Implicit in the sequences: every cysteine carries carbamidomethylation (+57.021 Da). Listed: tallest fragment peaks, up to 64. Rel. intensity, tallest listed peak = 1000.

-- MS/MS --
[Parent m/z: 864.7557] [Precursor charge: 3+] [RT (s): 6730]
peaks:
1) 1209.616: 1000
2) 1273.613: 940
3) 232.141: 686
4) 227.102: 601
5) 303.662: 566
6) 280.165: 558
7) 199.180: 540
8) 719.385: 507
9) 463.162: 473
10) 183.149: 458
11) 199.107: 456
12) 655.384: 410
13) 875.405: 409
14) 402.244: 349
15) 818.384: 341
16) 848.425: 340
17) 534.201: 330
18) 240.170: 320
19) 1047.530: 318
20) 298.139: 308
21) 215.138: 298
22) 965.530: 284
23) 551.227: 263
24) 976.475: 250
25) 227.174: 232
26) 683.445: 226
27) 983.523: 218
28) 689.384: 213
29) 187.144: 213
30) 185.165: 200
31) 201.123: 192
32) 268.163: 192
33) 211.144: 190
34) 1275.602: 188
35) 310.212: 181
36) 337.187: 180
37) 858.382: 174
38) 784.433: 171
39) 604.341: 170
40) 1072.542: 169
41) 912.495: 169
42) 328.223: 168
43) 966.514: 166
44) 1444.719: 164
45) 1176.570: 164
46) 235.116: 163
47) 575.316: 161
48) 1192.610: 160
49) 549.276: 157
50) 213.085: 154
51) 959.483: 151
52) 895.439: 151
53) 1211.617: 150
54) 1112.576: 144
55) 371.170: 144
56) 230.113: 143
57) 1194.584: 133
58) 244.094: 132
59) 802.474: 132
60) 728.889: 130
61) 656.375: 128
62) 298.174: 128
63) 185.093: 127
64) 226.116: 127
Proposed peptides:
- QFGM[+15.9949]APGIGPISFPEAQEGLM[+15.9949]GIGR	0.99
Modified residues: oxidation on M4 and oxidation on M21 | Calculated mass: 2591.2512 Da | Mass error: -2.3 ppm | Bond coverage: 12 of 24 | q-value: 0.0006 | Source protein: Mitochondrial inner membrane m-AAA protease component paraplegin (SPG7, Q9UQ90) | Protein positions: 664-688 | Species: Homo sapiens | Neutral mass: 2591.245 Da | Order not shown by the fragments: Q1-A5, P6-I8, P10-F13, G19-L20, G22-I23, G24-R25
Marked peaks: 226.116 APG internal; 232.141 y2; 268.163 PGI internal; 280.165 PIS-H2O internal; 298.139 PEA internal; 298.174 PIS internal; 402.244 y4; 463.162 b4-NH3; 534.201 b5-NH3; 549.276 y5; 551.227 b5; 655.384 y7-CH4SO; 719.385 y7; 784.433 y8-CH4SO; 818.384 b8; 848.425 y8; 858.382 b9-NH3; 875.405 b9; 976.475 y9; 983.523 y10-CH4SO; 1047.530 y10; 1176.570 y11; 1209.616 y12-CH4SO; 1273.613 y12

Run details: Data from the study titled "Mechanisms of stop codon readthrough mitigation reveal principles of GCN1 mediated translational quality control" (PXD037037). The study covers Caenorhabditis elegans and Homo sapiens. Enzyme used for proteolysis: trypsin. The measurements used Q Exactive HF as the mass spectrometer and HCD for fragmentation.